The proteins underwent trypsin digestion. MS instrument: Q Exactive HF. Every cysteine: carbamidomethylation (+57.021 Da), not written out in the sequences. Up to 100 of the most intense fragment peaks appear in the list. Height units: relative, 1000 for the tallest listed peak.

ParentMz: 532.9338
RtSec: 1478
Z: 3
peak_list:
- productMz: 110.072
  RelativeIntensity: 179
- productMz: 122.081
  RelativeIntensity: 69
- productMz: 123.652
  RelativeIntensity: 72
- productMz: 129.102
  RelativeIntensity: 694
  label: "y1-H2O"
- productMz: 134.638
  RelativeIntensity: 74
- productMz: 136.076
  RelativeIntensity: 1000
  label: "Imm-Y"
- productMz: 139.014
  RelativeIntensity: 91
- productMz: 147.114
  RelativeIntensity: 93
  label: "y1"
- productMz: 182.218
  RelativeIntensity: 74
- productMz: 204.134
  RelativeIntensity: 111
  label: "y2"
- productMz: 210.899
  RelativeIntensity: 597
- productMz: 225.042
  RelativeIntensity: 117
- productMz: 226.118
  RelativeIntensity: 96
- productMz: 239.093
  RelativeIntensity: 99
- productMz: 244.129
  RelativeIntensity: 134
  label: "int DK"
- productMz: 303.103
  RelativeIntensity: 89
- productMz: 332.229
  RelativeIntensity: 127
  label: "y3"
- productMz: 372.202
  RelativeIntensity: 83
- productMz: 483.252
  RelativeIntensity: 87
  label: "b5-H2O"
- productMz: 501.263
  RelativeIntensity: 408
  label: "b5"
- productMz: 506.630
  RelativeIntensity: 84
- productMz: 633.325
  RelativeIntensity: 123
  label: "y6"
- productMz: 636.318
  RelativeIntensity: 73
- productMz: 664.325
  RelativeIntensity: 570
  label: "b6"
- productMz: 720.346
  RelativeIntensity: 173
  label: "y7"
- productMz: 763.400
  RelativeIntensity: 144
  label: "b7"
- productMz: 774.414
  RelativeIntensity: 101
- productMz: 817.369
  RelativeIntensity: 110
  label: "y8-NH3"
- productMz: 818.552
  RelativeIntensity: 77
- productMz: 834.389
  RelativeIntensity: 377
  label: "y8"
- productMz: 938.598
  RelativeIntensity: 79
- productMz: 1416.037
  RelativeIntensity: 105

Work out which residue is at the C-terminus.
Lysine, written K.

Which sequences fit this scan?
#1 KGDTVYVNSGEDKGK [high]

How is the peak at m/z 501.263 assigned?
m/z: 501.263 | Ion: b5 | Description: the first 5 residues (KGDTV), charge 1+

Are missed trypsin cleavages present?
missed=2; after K1 and K13.

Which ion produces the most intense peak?
The peak at m/z 136.076 is the ion Imm-Y, which here means the immonium ion of tyrosine.

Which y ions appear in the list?
y1, y2, y3, y6, y7 and y8.